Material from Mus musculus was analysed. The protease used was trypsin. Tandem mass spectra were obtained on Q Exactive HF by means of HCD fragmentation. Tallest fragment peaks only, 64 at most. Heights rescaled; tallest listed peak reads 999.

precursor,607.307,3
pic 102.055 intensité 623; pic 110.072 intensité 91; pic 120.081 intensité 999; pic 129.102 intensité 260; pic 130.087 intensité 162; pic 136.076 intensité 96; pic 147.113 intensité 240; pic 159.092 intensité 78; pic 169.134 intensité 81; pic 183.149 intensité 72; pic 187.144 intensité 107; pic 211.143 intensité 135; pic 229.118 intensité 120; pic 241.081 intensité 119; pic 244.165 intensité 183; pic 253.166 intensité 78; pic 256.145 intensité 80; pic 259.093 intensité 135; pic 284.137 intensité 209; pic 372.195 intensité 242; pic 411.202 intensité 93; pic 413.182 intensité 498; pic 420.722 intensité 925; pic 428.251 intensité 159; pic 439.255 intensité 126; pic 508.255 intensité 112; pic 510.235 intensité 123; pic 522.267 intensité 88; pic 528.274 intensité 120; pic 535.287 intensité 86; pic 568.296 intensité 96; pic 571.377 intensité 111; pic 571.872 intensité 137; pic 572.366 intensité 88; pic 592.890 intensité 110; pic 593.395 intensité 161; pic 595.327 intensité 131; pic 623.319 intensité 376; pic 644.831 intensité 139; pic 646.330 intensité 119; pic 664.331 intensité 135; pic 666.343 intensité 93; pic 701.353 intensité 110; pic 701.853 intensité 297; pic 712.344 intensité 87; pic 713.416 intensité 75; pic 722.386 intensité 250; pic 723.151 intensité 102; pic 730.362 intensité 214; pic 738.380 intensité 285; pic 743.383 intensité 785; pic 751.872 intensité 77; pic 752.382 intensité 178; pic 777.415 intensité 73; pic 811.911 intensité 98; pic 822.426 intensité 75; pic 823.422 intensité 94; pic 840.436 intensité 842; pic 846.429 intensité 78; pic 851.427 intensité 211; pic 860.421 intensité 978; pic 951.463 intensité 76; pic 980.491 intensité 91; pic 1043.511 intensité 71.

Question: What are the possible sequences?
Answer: PWEPLVEEPPANQWK
Confidence: confident, 99%

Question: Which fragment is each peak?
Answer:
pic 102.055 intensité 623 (E immonium); pic 110.072 intensité 91 (unknown); pic 120.081 intensité 999 (unknown); pic 129.102 intensité 260 (y1-H2O); pic 130.087 intensité 162 (y1-NH3); pic 136.076 intensité 96 (unknown); pic 147.113 intensité 240 (y1); pic 159.092 intensité 78 (W immonium); pic 169.134 intensité 81 (unknown); pic 183.149 intensité 72 (internal-PL-CO); pic 187.144 intensité 107 (unknown); pic 211.143 intensité 135 (internal-PL); pic 229.118 intensité 120 (internal-VE); pic 241.081 intensité 119 (internal-EE-H2O); pic 244.165 intensité 183 (unknown); pic 253.166 intensité 78 (unknown); pic 256.145 intensité 80 (a2); pic 259.093 intensité 135 (internal-EE); pic 284.137 intensité 209 (b2); pic 372.195 intensité 242 (y6++); pic 411.202 intensité 93 (unknown); pic 413.182 intensité 498 (b3); pic 420.722 intensité 925 (y7++); pic 428.251 intensité 159 (unknown); pic 439.255 intensité 126 (internal-EPLV); pic 508.255 intensité 112 (unknown); pic 510.235 intensité 123 (b4); pic 522.267 intensité 88 (unknown); pic 528.274 intensité 120 (unknown); pic 535.287 intensité 86 (unknown); pic 568.296 intensité 96 (internal-PLVEE); pic 571.377 intensité 111 (unknown); pic 571.872 intensité 137 (unknown); pic 572.366 intensité 88 (unknown); pic 592.890 intensité 110 (unknown); pic 593.395 intensité 161 (unknown); pic 595.327 intensité 131 (a5); pic 623.319 intensité 376 (b5); pic 644.831 intensité 139 (unknown); pic 646.330 intensité 119 (y5); pic 664.331 intensité 135 (unknown); pic 666.343 intensité 93 (unknown); pic 701.353 intensité 110 (unknown); pic 701.853 intensité 297 (unknown); pic 712.344 intensité 87 (unknown); pic 713.416 intensité 75 (unknown); pic 722.386 intensité 250 (b6); pic 723.151 intensité 102 (unknown); pic 730.362 intensité 214 (unknown); pic 738.380 intensité 285 (unknown); pic 743.383 intensité 785 (y6); pic 751.872 intensité 77 (unknown); pic 752.382 intensité 178 (unknown); pic 777.415 intensité 73 (unknown); pic 811.911 intensité 98 (unknown); pic 822.426 intensité 75 (unknown); pic 823.422 intensité 94 (unknown); pic 840.436 intensité 842 (y7); pic 846.429 intensité 78 (unknown); pic 851.427 intensité 211 (b7); pic 860.421 intensité 978 (unknown); pic 951.463 intensité 76 (y8-H2O); pic 980.491 intensité 91 (unknown); pic 1043.511 intensité 71 (unknown).